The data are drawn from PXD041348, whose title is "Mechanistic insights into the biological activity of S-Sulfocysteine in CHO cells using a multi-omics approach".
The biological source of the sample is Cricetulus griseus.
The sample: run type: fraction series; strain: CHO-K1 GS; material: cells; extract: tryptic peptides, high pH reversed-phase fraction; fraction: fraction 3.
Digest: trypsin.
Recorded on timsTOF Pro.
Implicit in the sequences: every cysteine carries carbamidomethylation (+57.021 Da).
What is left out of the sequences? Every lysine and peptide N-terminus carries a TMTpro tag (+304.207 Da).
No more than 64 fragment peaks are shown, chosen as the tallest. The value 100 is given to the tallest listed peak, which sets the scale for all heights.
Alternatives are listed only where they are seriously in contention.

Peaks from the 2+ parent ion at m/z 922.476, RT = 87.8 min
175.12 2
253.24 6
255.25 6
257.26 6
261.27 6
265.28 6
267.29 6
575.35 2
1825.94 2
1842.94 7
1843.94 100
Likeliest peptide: SVGGSGGGSFGDSLVTR
Confidence: 60%
Peak assignments:
175.12: y1
575.35: y5
1843.94: precursor